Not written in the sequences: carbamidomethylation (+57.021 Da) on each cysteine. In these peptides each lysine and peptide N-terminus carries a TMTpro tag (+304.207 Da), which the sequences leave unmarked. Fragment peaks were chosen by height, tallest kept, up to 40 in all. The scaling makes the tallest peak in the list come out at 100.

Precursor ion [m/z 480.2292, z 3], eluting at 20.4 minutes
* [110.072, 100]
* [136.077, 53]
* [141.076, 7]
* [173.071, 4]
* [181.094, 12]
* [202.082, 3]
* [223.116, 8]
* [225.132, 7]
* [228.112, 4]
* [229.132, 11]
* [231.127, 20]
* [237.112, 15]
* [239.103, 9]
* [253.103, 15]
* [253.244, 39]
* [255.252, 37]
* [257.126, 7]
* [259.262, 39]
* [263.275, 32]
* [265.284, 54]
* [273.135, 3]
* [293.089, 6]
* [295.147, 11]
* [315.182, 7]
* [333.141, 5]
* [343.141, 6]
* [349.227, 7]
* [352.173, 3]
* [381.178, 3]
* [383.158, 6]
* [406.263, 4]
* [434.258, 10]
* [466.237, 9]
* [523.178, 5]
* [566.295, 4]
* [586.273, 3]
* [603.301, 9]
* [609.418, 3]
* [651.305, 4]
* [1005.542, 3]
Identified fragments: 110.072 is H immonium, 136.077 is Y immonium, 406.263 is a(1), 434.258 is b(1), 466.237 is y(3), 566.295 is a(2), 586.273 is y(4)-NH3, 603.301 is y(4), 651.305 is b(3)
Assignment: ECGNAHYQR
Conf.: highly likely
Runners-up: none found
Chemical formula: C53[13C]7H92N18[15N]2O19S | Neutral mass: 1437.666 Da | Stretches of unproven order: C2-G3, N4-A5, Y7-R9

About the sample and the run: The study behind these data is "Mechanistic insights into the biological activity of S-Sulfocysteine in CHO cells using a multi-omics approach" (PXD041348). Taxonomy: Cricetulus griseus. Recorded for this sample: run type: fraction series; strain: CHO-K1 GS; material: cells; extract: tryptic peptides, high pH reversed-phase fraction; fraction: fraction 1. Digested with trypsin. Acquisition was done on timsTOF Pro.